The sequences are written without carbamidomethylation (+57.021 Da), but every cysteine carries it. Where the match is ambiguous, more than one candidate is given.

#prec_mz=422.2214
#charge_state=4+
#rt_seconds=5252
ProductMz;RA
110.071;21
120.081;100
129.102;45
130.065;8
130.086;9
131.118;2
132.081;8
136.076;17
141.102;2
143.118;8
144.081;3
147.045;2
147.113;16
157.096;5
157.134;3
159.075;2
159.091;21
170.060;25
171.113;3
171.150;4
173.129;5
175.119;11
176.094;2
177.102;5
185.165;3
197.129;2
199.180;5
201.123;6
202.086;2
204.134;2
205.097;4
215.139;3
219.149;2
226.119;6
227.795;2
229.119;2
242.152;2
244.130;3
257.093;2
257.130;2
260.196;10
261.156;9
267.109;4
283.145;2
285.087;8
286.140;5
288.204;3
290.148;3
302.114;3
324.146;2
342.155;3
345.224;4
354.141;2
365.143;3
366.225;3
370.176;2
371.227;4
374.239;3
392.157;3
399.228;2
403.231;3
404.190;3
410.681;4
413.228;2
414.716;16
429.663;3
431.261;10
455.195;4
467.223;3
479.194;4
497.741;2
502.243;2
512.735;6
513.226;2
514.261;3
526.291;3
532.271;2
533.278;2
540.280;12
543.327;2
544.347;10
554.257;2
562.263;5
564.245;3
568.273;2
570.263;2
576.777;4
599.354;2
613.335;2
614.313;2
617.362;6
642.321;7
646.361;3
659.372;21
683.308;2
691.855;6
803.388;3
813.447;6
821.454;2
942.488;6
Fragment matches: 147.113 [y1 +K], 260.196 [y2 +L], 613.335 [y5 +SHE], 813.447 [y7 +SL], 942.488 [y8 +E], 540.280 [y9^2+ +H], 642.321 [y11^2+ +GF], 691.855 [y12^2+ +V], 205.097 [b2 +FG], 403.231 [b4 +VV], 129.102 [y1-H2O], 130.086 [y1-NH3], 371.227 [y3-H2O], 177.102 [a2], 342.155 [internal GFH], 354.141 [internal HES], 467.223 [internal HESL], 110.071 [imm. H], 120.081 [imm. F]
Proposed peptide: FGVVGFHESLSHELK [99%]
Formula: C78H116N20O22
Precursor error: -0.5 ppm
From protein: Retinol dehydrogenase 10 (Rdh10, Q8VCH7)
Residues: 215-229
Protein's organism: Mus musculus
Residues the ladder does not order: F1-G2, G5-F6, S9-L10, S11-E13

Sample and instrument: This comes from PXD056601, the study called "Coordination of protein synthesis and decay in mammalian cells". The sample analysed here came from Mus musculus. Enzyme: trypsin. Instrument: Orbitrap Exploris 480 (fragmentation by HCD).